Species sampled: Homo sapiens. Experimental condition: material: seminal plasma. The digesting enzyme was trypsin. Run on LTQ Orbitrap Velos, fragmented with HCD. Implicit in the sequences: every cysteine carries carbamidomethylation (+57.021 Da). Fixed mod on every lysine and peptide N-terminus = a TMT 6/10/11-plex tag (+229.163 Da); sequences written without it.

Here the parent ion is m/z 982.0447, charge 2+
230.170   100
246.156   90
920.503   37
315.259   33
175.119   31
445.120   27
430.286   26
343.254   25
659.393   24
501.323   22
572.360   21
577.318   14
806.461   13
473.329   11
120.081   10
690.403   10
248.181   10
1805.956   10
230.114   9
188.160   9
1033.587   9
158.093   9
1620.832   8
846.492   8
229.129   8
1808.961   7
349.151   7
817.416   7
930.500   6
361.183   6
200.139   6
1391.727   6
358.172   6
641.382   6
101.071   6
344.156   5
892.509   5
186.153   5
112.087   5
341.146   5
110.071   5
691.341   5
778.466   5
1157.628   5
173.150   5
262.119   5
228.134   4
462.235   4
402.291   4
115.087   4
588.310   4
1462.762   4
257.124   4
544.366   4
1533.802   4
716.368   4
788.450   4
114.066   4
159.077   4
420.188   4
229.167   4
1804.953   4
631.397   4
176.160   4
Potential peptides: {"ISAASFNIITQQVDAR": "99%"}
Elemental formula: C83[13C]4H144N23[15N]O27
Calculated mass: 1962.0737 Da
Precursor error: +0.6 ppm
Explained intensity: 82%
Cleavages seen: 14 of 15
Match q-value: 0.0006
Neutral mass: 1962.075 Da
Termini: one end was not made by the enzyme
Annotated peaks: {"cleaved tag": 230.170, "y2": 246.156, "b7": 920.503, "a1": 315.259, "y1": 175.119, "b2": 430.286, "b1": 343.254, "b5": 659.393, "b3": 501.323, "b4": 572.360, "b6": 806.461, "a3": 473.329, "immonium F": 120.081, "int. TQ": 230.114, "b8": 1033.587, "y1-17": 158.093, "y15": 1620.832, "y2-17": 229.129, "int. SFN": 349.151, "y7": 817.416, "y8": 930.500, "y3": 361.183, "int. NI-28": 200.139, "y12": 1391.727, "int. TQQ": 358.172, "b5-18": 641.382, "immonium Q": 101.071, "y3-17": 344.156, "a7": 892.509, "immonium R-17": 112.087, "a6": 778.466, "y10": 1157.628, "int. FN": 262.119, "int. NI": 228.134, "int. SFNI": 462.235, "a2": 402.291, "y5": 588.310, "y13": 1462.762, "int. QQ": 257.124, "a4": 544.366, "y14": 1533.802, "y6": 716.368, "b6-18": 788.450, "int. SA": 159.077, "int. ASFN": 420.188, "a5": 631.397}